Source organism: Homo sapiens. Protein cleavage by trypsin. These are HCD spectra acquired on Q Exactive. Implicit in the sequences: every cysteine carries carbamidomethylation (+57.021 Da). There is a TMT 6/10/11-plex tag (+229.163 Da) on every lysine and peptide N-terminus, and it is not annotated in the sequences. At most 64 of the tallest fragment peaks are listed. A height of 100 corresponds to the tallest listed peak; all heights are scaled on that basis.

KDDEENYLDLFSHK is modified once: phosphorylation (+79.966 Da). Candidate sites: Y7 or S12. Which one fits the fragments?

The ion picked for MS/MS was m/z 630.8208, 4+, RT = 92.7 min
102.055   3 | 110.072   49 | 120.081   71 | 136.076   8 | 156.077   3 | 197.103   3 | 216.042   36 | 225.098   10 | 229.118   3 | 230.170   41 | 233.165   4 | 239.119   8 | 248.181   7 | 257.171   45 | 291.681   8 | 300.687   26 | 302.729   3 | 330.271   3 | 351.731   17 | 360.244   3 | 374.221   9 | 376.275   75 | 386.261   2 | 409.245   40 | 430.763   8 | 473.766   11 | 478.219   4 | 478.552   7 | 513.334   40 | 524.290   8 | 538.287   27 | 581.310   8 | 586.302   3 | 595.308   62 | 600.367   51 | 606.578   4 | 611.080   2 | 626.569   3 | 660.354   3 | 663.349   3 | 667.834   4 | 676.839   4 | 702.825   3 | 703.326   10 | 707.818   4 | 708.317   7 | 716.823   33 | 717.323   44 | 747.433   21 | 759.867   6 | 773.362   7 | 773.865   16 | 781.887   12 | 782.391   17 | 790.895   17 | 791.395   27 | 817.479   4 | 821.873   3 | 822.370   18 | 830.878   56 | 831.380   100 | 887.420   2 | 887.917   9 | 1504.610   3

The peptide is KDDEENY[+79.9663]LDLFSHK, with the modification on Y7. Modification at Y7 explains y3+ at 600.367, b7++ at 716.823 and b9++ at 830.878; modification at S12 does not.

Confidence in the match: confident
Assigned peaks:
y1+ 376.275
y2+ 513.334
y2++ 257.171
y3+ 600.367
y3++ 300.687
y4+ 747.433
y4++ 374.221
y5++ 430.763
b2++ 351.731
b3+ 817.479
b3++ 409.245
b4++ 473.766
b5++ 538.287
b6++ 595.308
b7++ 716.823
b8++ 773.362
b9++ 830.878
b10++ 887.420
y3-H2O++ 291.681
b6-H2O++ 586.302
b7-H2O++ 707.818
b9-H2O++ 821.873
b9-NH3++ 822.370
p-NH3++++ 626.569
int SH-CO 197.103
int SH 225.098
int LD 229.118
Imm-E 102.055
Imm-H 110.072
Imm-F 120.081
Imm-Y 136.076
Imm-Y(ph) 216.042
cleaved tag 230.170
b7-H2O++ M+1 708.317
b7++ M+1 717.323
b9++ M+1 831.380